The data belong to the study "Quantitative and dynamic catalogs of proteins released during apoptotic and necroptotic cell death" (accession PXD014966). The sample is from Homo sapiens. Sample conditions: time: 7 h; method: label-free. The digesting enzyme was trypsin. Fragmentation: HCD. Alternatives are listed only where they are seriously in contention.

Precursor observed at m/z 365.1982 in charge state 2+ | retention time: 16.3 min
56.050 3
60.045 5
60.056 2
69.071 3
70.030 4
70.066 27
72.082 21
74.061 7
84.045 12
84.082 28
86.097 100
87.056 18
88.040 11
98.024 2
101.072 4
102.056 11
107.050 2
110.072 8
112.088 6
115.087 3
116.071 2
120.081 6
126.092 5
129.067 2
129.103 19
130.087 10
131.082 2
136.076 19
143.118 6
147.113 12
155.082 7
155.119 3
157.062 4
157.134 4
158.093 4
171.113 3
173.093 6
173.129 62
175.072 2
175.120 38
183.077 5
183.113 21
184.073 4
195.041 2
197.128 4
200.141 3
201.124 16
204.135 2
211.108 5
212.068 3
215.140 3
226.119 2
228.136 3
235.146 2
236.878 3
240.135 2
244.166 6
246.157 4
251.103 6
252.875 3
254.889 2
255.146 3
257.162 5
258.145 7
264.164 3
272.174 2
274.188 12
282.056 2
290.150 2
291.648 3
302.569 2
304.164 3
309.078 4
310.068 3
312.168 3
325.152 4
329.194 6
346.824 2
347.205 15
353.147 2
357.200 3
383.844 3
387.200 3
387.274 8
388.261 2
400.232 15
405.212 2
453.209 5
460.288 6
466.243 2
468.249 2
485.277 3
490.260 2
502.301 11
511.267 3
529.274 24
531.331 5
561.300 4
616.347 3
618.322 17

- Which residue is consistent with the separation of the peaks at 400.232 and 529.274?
  Difference 129.042, in line with glutamate (E) (residue mass 129.043).

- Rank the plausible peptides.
  SLEAGPR
Assignment confidence: very likely

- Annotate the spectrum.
  a1 60.045, imm(P) 70.066, imm(E-H2O) 84.045, imm(L/I) 86.097, int(AG-CO) 101.072, imm(E) 102.056, imm(R-NH3) 112.088, int(AG) 129.067, int(GP) 155.082, y1-NH3 158.093, a2 173.129, y1 175.120, b2-H2O 183.113, b2 201.124, int(AGP) 226.119, y2-NH3 255.146, y2 272.174, y3-NH3 312.168, y3 329.194, y4 400.232, y5-H2O 511.267, y5 529.274

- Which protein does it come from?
  Apolipoprotein B receptor (APOBR, Q0VD83), residues 601 to 607.

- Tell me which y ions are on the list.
  y1, y2, y3, y4 and y5.

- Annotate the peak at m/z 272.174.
  m/z: 272.174 | Ion: y2 | Description: the last 2 residues (PR), charge 1+

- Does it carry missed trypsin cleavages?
  There are none.